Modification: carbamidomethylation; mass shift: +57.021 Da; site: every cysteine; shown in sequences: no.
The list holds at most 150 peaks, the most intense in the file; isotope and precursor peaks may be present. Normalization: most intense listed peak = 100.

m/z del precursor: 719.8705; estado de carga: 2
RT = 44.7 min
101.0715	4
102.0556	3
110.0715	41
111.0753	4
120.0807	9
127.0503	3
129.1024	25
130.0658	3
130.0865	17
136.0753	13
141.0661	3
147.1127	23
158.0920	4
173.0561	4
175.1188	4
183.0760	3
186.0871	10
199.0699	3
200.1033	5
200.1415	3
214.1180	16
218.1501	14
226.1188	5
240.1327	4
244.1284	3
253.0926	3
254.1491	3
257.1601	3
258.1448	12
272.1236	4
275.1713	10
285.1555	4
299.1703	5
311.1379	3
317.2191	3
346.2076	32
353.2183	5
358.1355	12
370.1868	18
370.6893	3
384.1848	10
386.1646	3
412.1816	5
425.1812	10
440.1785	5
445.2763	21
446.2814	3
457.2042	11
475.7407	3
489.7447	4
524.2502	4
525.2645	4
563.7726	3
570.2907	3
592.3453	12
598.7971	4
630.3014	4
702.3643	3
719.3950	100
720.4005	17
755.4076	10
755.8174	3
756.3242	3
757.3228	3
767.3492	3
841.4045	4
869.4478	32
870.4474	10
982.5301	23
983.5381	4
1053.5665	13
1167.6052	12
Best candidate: GDVNAINYFVAQK
Confidence: confident, 99%
Explained intensity: 55%; Cleavages seen: 11 of 12; Source protein: Protein QmcA (CCNA_03485, A0A0H3CDE5); Protein positions: 247-259; Taxon: Caulobacter vibrioides
Ions assigned:
| m/z | ion |
|---|---|
| 147.1127 | y1 |
| 275.1713 | y2 |
| 346.2076 | y3 |
| 445.2763 | y4 |
| 592.3453 | y5 |
| 755.4076 | y6 |
| 869.4478 | y7 |
| 982.5301 | y8 |
| 1053.5665 | y9 |
| 1167.6052 | y10 |
| 173.0561 | b2 |
| 272.1236 | b3 |
| 386.1646 | b4 |
| 457.2042 | b5 |
| 570.2907 | b6 |
| 129.1024 | y1-H2O |
| 130.0865 | y1-NH3 |
| 257.1601 | y2-H2O |
| 258.1448 | y2-NH3 |
| 440.1785 | b5-NH3 |
| 244.1284 | a3 |
| 158.0920 | internal NA-CO |
| 186.0871 | internal NA |
| 200.1033 | internal AQ |
| 214.1180 | internal VN |
| 285.1555 | internal VNA |
| 299.1703 | internal NAI |
| 311.1379 | internal YF |
| 425.1812 | internal NYF |
| 524.2502 | internal NYFV |
| 101.0715 | immonium Q |
| 120.0807 | immonium F |
| 136.0753 | immonium Y |
| 446.2814 | y4 iso1 |
| 870.4474 | y7 iso1 |
| 983.5381 | y8 iso1 |

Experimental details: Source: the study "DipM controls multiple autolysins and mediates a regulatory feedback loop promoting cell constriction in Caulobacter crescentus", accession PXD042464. Biological source: Caulobacter vibrioides. The study maps protein interaction partners of the cell-division regulator DipM and its autolysin targets in Caulobacter crescentus by crosslinking co-immunoprecipitation and mass spectrometry. These runs belong to the SdpA-FLAG bait experiment, in which the FLAG-tagged lytic transglycosylase SdpA is compared with an untagged SdpA control strain. Sample conditions: strain: NA1000 derivative; material: cells; extract: anti-FLAG co-immunoprecipitation after formaldehyde crosslinking. Digestion of the proteins employed trypsin. Instrument and fragmentation method: Q Exactive Plus, HCD.